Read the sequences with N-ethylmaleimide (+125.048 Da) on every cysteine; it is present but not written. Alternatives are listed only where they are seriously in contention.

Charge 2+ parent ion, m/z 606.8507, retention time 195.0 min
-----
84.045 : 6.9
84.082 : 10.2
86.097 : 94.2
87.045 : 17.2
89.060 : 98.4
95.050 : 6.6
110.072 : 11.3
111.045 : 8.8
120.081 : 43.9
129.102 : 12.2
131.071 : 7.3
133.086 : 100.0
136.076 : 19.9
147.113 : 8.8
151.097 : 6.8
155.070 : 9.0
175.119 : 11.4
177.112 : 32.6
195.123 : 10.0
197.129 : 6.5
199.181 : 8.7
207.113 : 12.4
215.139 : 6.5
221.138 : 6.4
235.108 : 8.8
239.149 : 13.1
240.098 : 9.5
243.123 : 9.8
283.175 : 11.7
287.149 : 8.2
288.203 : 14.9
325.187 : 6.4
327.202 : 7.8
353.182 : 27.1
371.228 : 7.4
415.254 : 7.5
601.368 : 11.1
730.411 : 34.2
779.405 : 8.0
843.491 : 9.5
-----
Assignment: QQLIELEALR
Assignment confidence: 99%
Modified residues: none
Chemical formula: C53H93N15O17
Theoretical neutral mass: 1211.6874 Da
Error: -0.4 ppm
Explained intensity: 29%
Bonds covered: 5 of 9
Taxon: Drosophila melanogaster
Observed mass: 1211.687 Da
Order taken from the database: Q1-L3, L6-A8
Marked peaks: 84.045 immonium E-H2O, 86.097 immonium L/I, 175.119 y1, 240.098 b2-NH3, 288.203 y2, 353.182 b3-NH3, 601.368 y5, 730.411 y6, 843.491 y7

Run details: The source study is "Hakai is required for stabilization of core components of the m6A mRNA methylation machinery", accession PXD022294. The sample originates from Drosophila melanogaster. Experimental condition: strain: S2R+; material: cells; genotype: control knockdown (lacZ dsRNA). Peptides were generated by digestion with trypsin. Recorded with HCD fragmentation (instrument: Q Exactive Plus).